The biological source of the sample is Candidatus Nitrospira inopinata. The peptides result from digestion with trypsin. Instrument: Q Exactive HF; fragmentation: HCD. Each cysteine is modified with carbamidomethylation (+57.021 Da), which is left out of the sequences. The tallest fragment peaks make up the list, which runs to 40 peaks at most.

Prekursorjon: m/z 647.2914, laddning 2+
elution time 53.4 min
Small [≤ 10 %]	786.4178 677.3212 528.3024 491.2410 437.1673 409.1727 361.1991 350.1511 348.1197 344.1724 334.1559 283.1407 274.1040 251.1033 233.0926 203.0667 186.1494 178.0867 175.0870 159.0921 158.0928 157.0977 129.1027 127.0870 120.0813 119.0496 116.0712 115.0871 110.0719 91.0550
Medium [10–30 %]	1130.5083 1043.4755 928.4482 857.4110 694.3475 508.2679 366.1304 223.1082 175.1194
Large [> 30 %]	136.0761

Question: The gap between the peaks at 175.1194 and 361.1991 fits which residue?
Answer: Delta = 186.0797; match: tryptophan (W) (residue mass 186.0793).

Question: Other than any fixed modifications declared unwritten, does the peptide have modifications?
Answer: The answer is no.

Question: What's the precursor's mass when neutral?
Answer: The m/z less the proton mass (1.00728), all multiplied by 2, is 1292.568 Da.

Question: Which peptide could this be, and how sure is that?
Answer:
#1 YSDAYWFWR	99%

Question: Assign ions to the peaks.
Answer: 136.0761 = imm(Y), 694.3475 = y4, 223.1082 = a2, 857.4110 = y5, 1043.4755 = y7, 928.4482 = y6, 1130.5083 = y8, 175.1194 = y1, 508.2679 = y3, 366.1304 = b3, 348.1197 = b3-H2O, 251.1033 = b2, 361.1991 = y2, 344.1724 = y2-NH3, 159.0921 = imm(W), 120.0813 = imm(F), 274.1040 = internal SDA, 491.2410 = y3-NH3, 437.1673 = b4, 334.1559 = internal WF, 409.1727 = a4, 233.0926 = b2-H2O, 350.1511 = internal YW, 158.0928 = y1-NH3, 203.0667 = internal SD, 677.3212 = y4-NH3

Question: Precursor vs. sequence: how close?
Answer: The deviation from the calculated m/z of 647.2880 is +5.2 ppm.